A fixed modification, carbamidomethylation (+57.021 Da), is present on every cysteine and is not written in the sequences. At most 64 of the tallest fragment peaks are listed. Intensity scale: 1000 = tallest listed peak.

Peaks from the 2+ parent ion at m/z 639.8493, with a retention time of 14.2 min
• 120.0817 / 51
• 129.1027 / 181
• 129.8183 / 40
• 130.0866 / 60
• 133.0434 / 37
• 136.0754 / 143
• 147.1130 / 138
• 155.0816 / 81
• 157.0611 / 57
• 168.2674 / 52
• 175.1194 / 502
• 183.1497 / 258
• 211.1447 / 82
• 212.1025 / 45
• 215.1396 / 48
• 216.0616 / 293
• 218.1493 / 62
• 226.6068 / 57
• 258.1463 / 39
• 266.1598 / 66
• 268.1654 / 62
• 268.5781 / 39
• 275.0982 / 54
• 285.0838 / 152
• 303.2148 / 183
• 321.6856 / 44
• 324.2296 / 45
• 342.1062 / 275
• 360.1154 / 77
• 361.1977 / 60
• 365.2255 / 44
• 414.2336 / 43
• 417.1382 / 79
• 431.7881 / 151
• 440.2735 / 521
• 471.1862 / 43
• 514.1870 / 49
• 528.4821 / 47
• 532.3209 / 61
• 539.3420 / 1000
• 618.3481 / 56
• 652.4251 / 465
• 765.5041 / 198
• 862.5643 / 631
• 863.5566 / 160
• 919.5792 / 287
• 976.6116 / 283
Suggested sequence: [Carbamyl]-GDSGGPLIVHKR
Reliability: 0.90
Lower-ranked matches: nothing close
Modifications: carbamylation on the N-terminus
Formula: C54H91N19O17
Mass error: +0.0 ppm
Matched intensity: 80%
Backbone bonds with an ion: 10 of 11
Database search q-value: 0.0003
Source protein: Complement factor B (CFB, P00751)
Species: Homo sapiens
Neutral mass: 1277.684 Da
Residues the ladder does not order: G1-D2
Peak labels:
ion	m/z
internal GP	155.0816
y1	175.1194
internal PL-28	183.1497
internal PL	211.1447
internal GGP	212.1025
b2	216.0616
internal HK	266.1598
internal GPL	268.1654
a3	275.0982
b3-18	285.0838
y2	303.2148
internal PLI	324.2296
b4-18	342.1062
b4	360.1154
b5	417.1382
y7^2+	431.7881
y3	440.2735
b6	514.1870
y10^2+	532.3209
y4	539.3420
y5	652.4251
y6	765.5041
y7	862.5643
y8	919.5792
y9	976.6116

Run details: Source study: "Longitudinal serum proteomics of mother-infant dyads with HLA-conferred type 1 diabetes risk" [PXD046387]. Sample species: Homo sapiens. Serum proteomes were profiled longitudinally in mother-infant dyads with HLA-conferred type 1 diabetes susceptibility, where infants were weaned to extensively hydrolyzed or regular infant formula. Maternal samples were taken in pregnancy, at delivery and postpartum, and infant samples from cord blood onward, to study feeding effects, dyad correlations and perinatal and age-related changes. The proteins had been digested by trypsin. Fragment spectra were generated by HCD and measured on Q Exactive HF.